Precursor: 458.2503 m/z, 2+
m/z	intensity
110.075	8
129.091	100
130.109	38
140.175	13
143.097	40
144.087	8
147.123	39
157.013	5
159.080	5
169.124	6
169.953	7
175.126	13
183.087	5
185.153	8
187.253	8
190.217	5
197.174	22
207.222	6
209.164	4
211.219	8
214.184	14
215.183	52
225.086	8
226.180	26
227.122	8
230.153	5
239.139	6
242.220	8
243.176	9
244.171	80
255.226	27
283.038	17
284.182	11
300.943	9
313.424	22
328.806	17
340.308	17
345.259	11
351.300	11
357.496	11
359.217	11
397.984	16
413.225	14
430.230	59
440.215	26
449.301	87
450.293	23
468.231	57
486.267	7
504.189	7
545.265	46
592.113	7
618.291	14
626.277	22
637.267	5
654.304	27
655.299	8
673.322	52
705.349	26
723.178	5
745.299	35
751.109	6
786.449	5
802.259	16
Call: ELKDWPK, almost certain
Elemental formula: C43H66N10O12
Calculated monoisotopic mass: 914.4862 Da
Backbone bonds with an ion: 4 of 6
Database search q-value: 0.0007
Ion assignments: y2 (244.17), y3-NH3 (413.23), y3 (430.23), b4-H2O (468.23), b4 (486.27), y4 (545.27), b5-H2O (654.30), b5-NH3 (655.30), y6 (786.45)

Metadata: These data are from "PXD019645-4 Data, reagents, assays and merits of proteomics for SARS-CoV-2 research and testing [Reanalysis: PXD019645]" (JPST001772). Protein digestion was performed with trypsin. Spectra were acquired on Orbitrap Fusion Lumos.